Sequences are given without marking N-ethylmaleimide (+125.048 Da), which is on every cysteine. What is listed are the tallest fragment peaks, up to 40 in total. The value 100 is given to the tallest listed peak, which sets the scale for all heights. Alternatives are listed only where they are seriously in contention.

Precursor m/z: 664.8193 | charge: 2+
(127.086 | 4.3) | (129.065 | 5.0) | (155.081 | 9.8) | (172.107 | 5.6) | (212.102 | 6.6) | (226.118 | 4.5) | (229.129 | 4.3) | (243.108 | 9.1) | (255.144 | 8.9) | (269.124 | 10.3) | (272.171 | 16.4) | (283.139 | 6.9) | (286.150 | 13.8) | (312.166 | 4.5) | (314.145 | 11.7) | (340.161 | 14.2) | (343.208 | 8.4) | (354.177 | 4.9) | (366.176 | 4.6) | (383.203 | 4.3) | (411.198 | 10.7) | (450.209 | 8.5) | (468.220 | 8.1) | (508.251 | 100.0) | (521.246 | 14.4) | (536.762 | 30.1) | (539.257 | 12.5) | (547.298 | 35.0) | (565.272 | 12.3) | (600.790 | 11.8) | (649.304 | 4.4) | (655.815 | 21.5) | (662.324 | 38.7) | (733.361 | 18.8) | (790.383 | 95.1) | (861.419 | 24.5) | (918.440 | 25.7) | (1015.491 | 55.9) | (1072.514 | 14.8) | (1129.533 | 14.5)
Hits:
1. GAAGGPGAGAN(deam)GFAPR (confidence 99%)
PTMs: deamidation on N11
Calculated monoisotopic mass: 1327.6269 Da
Mass error: -2.2 ppm
Explained intensity: 95%
Backbone bonds with an ion: 12 of 15
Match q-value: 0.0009
Observed mass: 1327.624 Da
Stretches of unproven order: G1-A2, G12-F13, P15-R16
Explained peaks: 127.086 is int GP-CO, 129.065 is b2+, 155.081 is int GP, 172.107 is a3+, 212.102 is int GGP, 226.118 is int PGA, 255.144 is y2-NH3+, 269.124 is int GGPG, 272.171 is y2+, 283.139 is int AGGP, 286.150 is a5+, 314.145 is b5+, 343.208 is y3+, 354.177 is int PGAGA, 383.203 is a6+, 411.198 is b6+, 450.209 is b7-H2O+, 468.220 is b7+, 508.251 is y11++, 521.246 is b8-H2O+, 536.762 is y12++, 539.257 is b8+, 547.298 is y5+, 565.272 is y13++, 600.790 is y14++, 649.304 is b10-H2O+, 655.815 is p-H2O++, 662.324 is y6+, 733.361 is y7+, 790.383 is y8+, 861.419 is y9+, 918.440 is y10+, 1015.491 is y11+, 1072.514 is y12+, 1129.533 is y13+

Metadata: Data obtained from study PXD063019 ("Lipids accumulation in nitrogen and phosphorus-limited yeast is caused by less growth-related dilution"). The study's record names Yarrowia lipolytica and Rhodotorula toruloides. The protease used was trypsin. Fragmented by HCD.